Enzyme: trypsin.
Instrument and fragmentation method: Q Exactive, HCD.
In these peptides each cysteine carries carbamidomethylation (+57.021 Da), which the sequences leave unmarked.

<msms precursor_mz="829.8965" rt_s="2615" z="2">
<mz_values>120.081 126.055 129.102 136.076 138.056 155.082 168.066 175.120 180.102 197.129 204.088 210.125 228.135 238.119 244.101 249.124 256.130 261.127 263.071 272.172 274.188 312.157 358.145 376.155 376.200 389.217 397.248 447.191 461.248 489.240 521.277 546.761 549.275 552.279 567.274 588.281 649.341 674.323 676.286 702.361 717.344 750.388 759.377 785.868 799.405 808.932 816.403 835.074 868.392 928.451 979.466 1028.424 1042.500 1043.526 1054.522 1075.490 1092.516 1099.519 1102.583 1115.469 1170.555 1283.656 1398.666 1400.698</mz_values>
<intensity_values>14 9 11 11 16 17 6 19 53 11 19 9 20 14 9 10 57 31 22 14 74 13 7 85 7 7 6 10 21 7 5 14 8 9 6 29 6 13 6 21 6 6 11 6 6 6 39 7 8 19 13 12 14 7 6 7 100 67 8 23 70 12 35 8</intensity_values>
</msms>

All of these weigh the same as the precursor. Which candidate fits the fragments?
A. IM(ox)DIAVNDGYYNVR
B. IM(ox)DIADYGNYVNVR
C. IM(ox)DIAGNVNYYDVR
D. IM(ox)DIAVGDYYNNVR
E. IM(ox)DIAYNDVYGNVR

Which one? C, IM(ox)DIAGNVNYYDVR. Count the b and y ions that match: 9 for A, 9 for B, 13 for C, 9 for D and 9 for E.

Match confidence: secure, 99%
Matched peaks:
immonium Y 136.08
y1 175.12
b2-CH4SO 197.13
b2 261.13
y2 274.19
b3-CH4SO 312.16
b3-H2O 358.15
b3 376.16
y3 389.22
int M(ox)DIA 447.19
b4 489.24
y4 552.28
y7 928.45
y8 1042.50
y9 1099.52
y10 1170.56
y11 1283.66
y12 1398.67